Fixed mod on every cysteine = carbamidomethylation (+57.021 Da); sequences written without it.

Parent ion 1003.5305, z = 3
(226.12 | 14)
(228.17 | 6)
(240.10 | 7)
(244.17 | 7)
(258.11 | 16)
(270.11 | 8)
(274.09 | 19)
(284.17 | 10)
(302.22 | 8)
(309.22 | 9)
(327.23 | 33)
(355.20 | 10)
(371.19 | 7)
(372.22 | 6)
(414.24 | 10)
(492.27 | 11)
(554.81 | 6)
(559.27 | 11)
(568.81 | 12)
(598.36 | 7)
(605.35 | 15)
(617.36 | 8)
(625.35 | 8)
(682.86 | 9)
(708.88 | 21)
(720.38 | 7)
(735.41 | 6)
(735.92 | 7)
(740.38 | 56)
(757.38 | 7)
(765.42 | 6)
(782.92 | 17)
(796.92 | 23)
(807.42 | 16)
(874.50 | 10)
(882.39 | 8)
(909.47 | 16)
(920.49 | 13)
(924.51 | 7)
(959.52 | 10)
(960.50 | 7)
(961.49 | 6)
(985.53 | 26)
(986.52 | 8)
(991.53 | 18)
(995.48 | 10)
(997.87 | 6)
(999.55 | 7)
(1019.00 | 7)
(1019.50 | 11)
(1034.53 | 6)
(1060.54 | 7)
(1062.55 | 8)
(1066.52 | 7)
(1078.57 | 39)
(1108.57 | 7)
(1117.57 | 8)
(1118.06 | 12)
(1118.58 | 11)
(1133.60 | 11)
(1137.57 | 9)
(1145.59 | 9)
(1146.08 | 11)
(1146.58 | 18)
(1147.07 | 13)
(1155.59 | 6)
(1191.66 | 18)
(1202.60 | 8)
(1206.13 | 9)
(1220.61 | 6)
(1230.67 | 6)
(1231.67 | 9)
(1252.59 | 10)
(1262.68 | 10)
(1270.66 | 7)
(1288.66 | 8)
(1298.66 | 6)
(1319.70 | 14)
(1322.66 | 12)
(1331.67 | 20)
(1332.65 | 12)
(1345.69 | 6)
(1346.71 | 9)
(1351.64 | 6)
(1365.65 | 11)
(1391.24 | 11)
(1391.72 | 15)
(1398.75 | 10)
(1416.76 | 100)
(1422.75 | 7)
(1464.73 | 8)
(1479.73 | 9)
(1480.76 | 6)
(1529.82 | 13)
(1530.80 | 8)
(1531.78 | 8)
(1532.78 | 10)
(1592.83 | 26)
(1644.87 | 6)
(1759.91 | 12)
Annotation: 284.17 y2+ | 355.20 y3+ | 492.27 y4+ | 605.35 y5+ | 720.38 y6+ | 807.42 y7+ | 920.49 y8+ | 991.53 y9+ | 1078.57 y10+ | 1191.66 y11+ | 1262.68 y12+ | 1319.70 y13+ | 1416.76 y14+ | 708.88 y14++ | 1529.82 y15+ | 765.42 y15++ | 1644.87 y16+ | 1759.91 y17+ | 1155.59 y23++ | 1206.13 y24++ | 228.17 b2+ | 414.24 b4+ | 598.36 b6+ | 999.55 b11+ | 568.81 b12++ | 625.35 b13++ | 682.86 b14++ | 1479.73 b15+ | 740.38 b15++ | 1592.83 b16+ | 796.92 b16++ | 909.47 b19++ | 1202.60 b25++ | 1060.54 y10-H2O+ | 1398.75 y14-H2O+ | 1146.58 y23-H2O++ | 1147.07 y23-NH3++ | 924.51 b10-H2O+ | 1118.58 b12-H2O+ | 1231.67 b13-H2O+ | 1346.71 b14-H2O+ | 1422.75 b29-H2O++ | 997.87 prec-NH3+++ | 226.12 int. PGA | 258.11 int. ADA | 371.19 int. ADAL
Assignment: KVADALTTAAGHLDDLPGALSALSDLHAHK - 99%
Elemental formula: C131H214N38O43
Mass error: -1.0 ppm
Bond coverage: 22 of 29
Precursor neutral mass: 3007.570 Da

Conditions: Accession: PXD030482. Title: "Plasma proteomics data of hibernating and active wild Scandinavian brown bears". The sample analysed here came from Ursus arctos arctos. Plasma proteomics of wild subadult Scandinavian brown bears sampled during hibernation (winter) and in the active state (summer). Paired winter and summer samples from the same bears allow identification of proteins linked to hibernation physiology. Recorded for this sample: material: blood plasma (EDTA); extract: 50K MWCO filter permeate. Proteins were cut into peptides with trypsin. The fragmentation method was HCD, and the measurements were made on Q Exactive HF.